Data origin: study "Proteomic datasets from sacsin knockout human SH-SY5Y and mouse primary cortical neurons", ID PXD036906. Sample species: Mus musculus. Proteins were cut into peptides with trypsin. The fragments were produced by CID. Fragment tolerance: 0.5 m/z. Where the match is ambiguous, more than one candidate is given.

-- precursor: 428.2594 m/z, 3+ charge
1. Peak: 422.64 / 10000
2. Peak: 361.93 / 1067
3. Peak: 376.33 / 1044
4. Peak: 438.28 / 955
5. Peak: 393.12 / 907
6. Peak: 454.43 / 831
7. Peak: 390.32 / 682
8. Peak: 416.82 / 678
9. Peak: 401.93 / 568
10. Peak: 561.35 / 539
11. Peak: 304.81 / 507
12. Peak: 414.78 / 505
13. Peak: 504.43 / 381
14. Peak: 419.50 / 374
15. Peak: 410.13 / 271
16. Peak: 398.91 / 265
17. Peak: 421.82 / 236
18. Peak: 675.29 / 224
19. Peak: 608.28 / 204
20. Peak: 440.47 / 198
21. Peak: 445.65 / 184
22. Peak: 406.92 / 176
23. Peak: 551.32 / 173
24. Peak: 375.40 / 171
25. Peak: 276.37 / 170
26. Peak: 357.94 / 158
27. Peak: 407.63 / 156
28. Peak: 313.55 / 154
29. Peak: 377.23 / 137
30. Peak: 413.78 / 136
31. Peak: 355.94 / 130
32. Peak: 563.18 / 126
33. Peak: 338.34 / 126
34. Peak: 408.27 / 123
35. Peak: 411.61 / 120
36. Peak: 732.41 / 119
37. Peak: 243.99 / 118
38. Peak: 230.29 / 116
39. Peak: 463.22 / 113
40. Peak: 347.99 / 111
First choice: [+229.1629]-AHLGNGQK[+229.1629] (almost certain)
Modifications: a TMT 6/10/11-plex tag on the N-terminus and a TMT 6/10/11-plex tag on K8
Monoisotopic mass: 1281.7559 Da
Precursor error: +0.4 ppm
Intensity explained: 72%
Backbone bonds with an ion: 5 of 7
Protein: Glucose-6-phosphatase 3 (G6pc3, Q6NSQ9)
Taxon: Mus musculus
Neutral mass: 1281.756 Da
Residues the ladder does not order: A1-H2, L3-G4
Assignments: {"304.81": "b4++", "361.93": "b5++", "376.33": "y1", "377.23": "y1 iso1", "390.32": "b6++", "410.13": "a2", "422.64": "precursor-H2O+++", "438.28": "b2", "454.43": "b7++", "504.43": "y2", "561.35": "y3", "608.28": "b4", "675.29": "y4"}